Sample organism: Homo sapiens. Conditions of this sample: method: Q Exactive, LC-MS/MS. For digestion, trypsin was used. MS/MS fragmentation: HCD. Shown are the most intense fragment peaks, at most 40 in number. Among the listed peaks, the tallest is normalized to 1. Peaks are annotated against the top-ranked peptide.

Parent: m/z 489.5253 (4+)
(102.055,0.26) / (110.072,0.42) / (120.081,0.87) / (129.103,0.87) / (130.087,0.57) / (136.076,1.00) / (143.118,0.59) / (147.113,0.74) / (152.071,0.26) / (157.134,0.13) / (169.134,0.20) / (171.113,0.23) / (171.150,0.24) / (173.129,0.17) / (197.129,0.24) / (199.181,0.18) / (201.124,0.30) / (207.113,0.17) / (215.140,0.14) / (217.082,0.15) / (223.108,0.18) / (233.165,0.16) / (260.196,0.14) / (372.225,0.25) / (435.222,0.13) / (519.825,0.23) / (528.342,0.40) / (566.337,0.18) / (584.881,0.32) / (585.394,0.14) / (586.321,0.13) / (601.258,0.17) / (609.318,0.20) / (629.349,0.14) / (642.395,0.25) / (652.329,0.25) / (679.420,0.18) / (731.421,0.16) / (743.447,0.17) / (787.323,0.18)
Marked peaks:
147.113  y(1)
260.196  y(2)
528.342  y(8)²⁺
584.881  y(9)²⁺
642.395  y(10)²⁺
601.258  b(5)
787.323  b(7)
129.103  y(1)-H2O
130.087  y(1)-NH3
519.825  y(8)-NH3²⁺
102.055  Imm-E
Top hit: AEREN[Deamidated]ADIIREQIRLK
Chance of being right: 90%
Could also be: nothing close
Modifications: deamidation on N5
Neutral mass: 1954.072 Da